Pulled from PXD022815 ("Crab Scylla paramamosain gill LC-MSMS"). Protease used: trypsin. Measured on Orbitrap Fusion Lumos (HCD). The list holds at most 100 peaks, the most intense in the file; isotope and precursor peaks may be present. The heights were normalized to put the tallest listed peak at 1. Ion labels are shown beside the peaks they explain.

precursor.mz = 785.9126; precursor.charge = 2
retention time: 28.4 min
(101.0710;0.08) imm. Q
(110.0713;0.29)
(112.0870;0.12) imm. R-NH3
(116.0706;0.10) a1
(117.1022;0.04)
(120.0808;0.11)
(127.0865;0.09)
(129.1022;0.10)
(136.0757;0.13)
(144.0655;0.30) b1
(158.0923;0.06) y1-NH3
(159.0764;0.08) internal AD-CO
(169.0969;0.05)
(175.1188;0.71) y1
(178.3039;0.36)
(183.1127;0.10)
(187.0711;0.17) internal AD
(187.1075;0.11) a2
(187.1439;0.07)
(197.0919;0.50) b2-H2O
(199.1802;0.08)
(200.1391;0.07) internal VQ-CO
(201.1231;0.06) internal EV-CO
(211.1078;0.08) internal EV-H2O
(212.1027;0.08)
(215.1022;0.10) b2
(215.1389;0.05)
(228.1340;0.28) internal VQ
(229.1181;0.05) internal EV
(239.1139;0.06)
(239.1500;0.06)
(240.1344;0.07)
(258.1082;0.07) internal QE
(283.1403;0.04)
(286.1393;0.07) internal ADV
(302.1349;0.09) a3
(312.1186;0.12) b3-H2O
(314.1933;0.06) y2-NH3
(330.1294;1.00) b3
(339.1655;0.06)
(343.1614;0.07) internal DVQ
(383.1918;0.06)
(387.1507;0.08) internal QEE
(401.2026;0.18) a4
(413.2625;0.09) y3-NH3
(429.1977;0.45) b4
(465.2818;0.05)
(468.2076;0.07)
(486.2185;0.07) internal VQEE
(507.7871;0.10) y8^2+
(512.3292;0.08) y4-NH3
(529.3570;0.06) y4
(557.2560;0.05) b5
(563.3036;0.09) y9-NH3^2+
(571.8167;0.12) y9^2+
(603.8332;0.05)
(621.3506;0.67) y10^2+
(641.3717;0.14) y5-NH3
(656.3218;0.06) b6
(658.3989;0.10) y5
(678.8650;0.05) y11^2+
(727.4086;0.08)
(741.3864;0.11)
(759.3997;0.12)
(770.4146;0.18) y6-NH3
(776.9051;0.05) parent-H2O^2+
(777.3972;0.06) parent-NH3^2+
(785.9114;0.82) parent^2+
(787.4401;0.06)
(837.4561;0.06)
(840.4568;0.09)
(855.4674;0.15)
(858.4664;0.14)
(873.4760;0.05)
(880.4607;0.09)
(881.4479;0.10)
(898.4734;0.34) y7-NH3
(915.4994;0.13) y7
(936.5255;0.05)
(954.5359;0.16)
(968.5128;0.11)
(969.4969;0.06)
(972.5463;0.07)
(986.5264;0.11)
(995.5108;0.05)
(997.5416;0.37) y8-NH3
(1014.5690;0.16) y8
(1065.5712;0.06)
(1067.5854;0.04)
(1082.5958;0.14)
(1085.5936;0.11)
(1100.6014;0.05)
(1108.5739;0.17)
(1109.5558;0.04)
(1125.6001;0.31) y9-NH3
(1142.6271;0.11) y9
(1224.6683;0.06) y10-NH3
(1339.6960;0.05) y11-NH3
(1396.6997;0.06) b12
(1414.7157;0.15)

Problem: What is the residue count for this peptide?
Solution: 13 residues in total.

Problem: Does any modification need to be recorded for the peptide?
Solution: Yes, list acetylation on the N-terminus.

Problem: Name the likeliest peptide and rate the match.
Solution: [Acetyl]-TADVQVQEEVVRR
Certainty: 99%
Competing matches: none close

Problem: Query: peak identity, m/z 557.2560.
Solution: The peak at m/z 557.2560 is the ion b5, which here means the first 5 residues (TADVQ), charge 1+.

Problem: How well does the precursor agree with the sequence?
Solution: Theoretical m/z 785.9128; mass error -0.3 ppm.

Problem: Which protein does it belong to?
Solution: Coactosin-like protein (O3P69_013881, A0AAW0SQC8), residues 2 to 14.